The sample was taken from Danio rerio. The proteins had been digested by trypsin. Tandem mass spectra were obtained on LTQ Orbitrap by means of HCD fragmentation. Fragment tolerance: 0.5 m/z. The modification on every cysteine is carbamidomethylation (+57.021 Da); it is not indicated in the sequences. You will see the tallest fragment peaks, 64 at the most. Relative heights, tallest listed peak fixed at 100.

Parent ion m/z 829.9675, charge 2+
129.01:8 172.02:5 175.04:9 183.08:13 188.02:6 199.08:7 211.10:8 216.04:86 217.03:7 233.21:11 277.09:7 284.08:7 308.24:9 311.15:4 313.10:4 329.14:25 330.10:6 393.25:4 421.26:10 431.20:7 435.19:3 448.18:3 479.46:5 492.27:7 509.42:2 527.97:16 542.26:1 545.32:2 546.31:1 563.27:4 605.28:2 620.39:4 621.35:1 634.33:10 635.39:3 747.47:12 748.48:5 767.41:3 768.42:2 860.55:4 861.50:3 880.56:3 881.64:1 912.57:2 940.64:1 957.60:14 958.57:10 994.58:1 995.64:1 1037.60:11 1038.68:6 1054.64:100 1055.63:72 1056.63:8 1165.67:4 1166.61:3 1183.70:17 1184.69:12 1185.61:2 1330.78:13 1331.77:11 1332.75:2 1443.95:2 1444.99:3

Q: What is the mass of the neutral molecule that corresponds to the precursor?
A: (m/z − 1.00728) × 2 = 1657.920 Da.

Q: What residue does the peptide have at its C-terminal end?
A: Residue: arginine (R).

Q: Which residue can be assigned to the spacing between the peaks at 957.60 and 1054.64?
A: Peak-to-peak difference 97.04; matches proline (P), residue mass 97.05.

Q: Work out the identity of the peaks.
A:
| m/z | ion |
|---|---|
| 175.04 | y1 +R |
| 435.19 | y3 +FL |
| 563.27 | y4 +Q |
| 634.33 | y5 +A |
| 747.47 | y6 +I |
| 860.55 | y7 +I |
| 957.60 | y8 +P |
| 479.46 | y8(2+) |
| 1054.64 | y9 +P |
| 527.97 | y9(2+) |
| 1183.70 | y10 +E |
| 1330.78 | y11 +F |
| 1443.95 | y12 +L |
| 216.04 | b2 +TN |
| 329.14 | b3 +L |
| 605.28 | b5 +FE |
| 912.57 | b8 +PPI |
| 545.32 | y4-18 |
| 1037.60 | y9-17 |
| 1165.67 | y10-18 |
| 199.08 | b2-17 |
| 311.15 | b3-18 |
| 188.02 | a2 |
| 448.18 | a4 |
| 635.39 | y5 M+1 |
| 748.48 | y6 M+1 |
| 958.57 | y8 M+1 |
| 1038.68 | y9-17 M+1 |
| 1055.63 | y9 M+1 |
| 1184.69 | y10 M+1 |
| 1331.77 | y11 M+1 |

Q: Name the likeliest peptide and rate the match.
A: TNLFEPPIIAQFLR
Confidence: almost certain, 99%
Close rivals: nothing close

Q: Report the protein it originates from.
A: Milk fat globule EGF and factor V/VIII domain-containing b (mfge8b, A0A2R8QFX4), residues 277 to 290.

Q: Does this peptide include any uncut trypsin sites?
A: There are none.

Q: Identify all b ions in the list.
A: b2, b3, b5 and b8.